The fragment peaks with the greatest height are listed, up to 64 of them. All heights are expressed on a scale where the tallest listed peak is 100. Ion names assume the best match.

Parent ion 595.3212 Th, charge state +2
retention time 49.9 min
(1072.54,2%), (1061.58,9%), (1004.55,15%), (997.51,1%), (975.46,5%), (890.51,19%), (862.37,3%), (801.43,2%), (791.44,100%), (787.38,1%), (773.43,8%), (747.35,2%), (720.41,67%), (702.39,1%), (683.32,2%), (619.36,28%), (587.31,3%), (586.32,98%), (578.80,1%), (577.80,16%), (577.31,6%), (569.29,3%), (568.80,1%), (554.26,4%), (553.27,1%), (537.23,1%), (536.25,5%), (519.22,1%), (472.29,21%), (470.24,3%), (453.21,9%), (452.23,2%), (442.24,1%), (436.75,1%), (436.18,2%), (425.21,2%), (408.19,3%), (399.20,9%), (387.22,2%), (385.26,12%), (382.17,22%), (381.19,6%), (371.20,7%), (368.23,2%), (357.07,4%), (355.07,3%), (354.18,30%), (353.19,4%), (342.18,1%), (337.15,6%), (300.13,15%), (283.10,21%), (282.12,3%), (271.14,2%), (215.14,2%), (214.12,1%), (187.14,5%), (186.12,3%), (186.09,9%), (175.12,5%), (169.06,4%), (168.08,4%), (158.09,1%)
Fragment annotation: 158.09 [a(2)], 168.08 [b(2)-H2O], 169.06 [b(2)-NH3], 175.12 [y(1)], 186.09 [b(2)], 186.12 [internal NV-CO], 214.12 [internal NV], 271.14 [internal GNV], 282.12 [b(3)-H2O], 283.10 [b(3)-NH3], 300.13 [b(3)], 342.18 [internal GNVA], 368.23 [y(3)-NH3], 371.20 [a(4)], 381.19 [b(4)-H2O], 382.17 [b(4)-NH3], 385.26 [y(3)], 387.22 [y(7)-H2O++], 399.20 [b(4)], 436.75 [y(8)-H2O++], 442.24 [a(5)], 452.23 [b(5)-H2O], 453.21 [b(5)-NH3], 470.24 [b(5)], 472.29 [y(4)], 553.27 [b(6)-H2O], 554.26 [b(6)-NH3], 586.32 [p-H2O++], 619.36 [y(5)], 702.39 [y(6)-H2O], 720.41 [y(6)], 773.43 [y(7)-H2O], 787.38 [b(8)-H2O], 791.44 [y(7)], 890.51 [y(8)], 997.51 [b(10)-H2O], 1004.55 [y(9)], 1061.58 [y(10)]
Putative peptide: QGNVATFSPIR
P(correct): 99%
Molecular formula: C52H84N16O16
Precursor mass error: +2.3 ppm
Cleavages seen: 9 of 10
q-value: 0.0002
Residues whose order the peaks leave open: P9-I10

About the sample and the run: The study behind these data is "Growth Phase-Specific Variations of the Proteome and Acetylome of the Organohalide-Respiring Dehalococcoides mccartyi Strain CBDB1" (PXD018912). Material from Dehalococcoides mccartyi CBDB1 was analysed. Sample conditions: strain: CBDB1; material: cells; medium: carbonate-buffered synthetic medium with acetate, hydrogen and 1,2,3-trichlorobenzene. Proteins were cut into peptides with trypsin.